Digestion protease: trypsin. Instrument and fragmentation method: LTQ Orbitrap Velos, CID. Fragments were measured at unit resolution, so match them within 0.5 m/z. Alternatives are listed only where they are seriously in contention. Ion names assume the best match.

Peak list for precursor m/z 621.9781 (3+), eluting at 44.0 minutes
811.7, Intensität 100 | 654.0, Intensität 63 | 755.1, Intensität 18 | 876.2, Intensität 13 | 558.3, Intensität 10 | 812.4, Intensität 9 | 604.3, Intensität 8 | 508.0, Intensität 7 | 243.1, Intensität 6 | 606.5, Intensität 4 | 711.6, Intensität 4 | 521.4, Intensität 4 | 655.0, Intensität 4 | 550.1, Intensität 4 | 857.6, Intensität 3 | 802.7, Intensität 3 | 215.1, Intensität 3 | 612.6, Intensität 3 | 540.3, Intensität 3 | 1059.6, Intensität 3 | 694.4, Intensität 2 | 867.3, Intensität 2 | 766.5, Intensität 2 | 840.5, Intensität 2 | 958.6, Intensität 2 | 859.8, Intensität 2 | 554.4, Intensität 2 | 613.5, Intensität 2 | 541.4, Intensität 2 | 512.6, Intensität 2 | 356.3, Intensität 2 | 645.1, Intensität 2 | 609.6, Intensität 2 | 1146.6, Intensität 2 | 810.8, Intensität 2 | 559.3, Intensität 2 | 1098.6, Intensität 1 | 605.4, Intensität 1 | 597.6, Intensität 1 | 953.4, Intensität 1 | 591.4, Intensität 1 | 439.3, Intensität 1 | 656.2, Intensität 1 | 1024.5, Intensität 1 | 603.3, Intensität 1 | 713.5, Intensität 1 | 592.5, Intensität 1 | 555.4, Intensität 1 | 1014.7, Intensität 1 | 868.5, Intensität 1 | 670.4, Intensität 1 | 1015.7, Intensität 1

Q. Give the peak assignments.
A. 766.5 (y6), 654.0 (y11(2+)), 711.6 (y12(2+)), 755.1 (y13(2+)), 811.7 (y14(2+)), 876.2 (y15(2+)), 243.1 (b2), 558.3 (b5), 840.5 (b8), 550.1 (b10(2+)), 606.5 (b11(2+)), 540.3 (b5-H2O), 694.4 (b7-H2O), 215.1 (a2), 559.3 (b5 M+1)

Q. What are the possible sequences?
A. IELSDPGKEEIVDYEK 99%

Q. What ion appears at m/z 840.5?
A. The ion b8 accounts for m/z 840.5: the first 8 residues (IELSDPGK), charge 1+.